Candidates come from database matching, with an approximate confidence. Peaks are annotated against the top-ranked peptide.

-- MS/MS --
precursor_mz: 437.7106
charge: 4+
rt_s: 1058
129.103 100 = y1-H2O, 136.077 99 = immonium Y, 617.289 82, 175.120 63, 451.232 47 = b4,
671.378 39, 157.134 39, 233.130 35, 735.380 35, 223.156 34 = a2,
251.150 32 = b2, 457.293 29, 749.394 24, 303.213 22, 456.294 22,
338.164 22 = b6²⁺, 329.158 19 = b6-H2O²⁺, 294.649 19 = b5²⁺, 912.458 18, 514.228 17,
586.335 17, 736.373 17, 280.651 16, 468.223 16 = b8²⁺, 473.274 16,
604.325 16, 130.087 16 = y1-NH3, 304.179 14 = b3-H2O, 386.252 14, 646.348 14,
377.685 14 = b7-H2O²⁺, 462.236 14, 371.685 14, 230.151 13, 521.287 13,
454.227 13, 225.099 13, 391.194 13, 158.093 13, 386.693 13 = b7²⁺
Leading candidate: HLAEHSPYYEAM(+15.99)K(+27.99)K, very weak; else HLAEHSPYYEAM(+15.99)KK(+27.99), very weak
The doubt is over which residue is modified.

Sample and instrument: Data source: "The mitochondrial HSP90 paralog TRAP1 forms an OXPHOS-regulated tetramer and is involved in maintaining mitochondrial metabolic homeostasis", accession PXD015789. Species sampled: Homo sapiens. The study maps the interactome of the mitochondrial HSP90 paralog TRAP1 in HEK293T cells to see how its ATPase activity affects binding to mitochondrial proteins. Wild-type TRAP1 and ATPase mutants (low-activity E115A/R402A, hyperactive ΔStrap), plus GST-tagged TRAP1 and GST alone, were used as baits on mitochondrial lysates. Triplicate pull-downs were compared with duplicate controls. Recorded for this sample: strain: HEK293T; material: mitochondrial lysate pull-down; treatment: bait: TRAP1 wild type. Digest: trypsin. Tandem mass spectra were obtained on Q Exactive by means of HCD fragmentation.